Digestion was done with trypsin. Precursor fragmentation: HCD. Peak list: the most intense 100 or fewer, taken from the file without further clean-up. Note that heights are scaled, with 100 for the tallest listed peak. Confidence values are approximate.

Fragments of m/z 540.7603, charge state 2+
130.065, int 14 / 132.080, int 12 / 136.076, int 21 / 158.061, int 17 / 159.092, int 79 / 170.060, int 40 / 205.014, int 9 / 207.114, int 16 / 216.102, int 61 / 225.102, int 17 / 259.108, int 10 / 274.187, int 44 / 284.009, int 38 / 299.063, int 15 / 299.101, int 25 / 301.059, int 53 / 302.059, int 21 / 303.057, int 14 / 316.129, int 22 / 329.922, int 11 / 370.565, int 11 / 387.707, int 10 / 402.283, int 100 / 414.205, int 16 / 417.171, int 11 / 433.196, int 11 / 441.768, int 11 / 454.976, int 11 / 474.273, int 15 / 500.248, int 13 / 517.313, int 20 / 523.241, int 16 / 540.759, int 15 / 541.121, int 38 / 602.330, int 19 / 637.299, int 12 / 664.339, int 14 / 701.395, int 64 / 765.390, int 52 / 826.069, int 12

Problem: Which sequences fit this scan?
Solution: WETM[Oxidation]DVRK
Posterior probability: 0.98

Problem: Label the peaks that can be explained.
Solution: 159.092 immonium W; 316.129 b2; 402.283 y3; 417.171 b3; 517.313 y4; 540.759 prec 2+; 664.339 y5; 701.395 y6-CH4SO; 765.390 y6

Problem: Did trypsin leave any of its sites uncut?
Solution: 1 skipped, after R7.

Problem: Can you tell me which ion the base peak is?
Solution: Peak m/z 402.283 -> y3: the last 3 residues (VRK), charge 1+.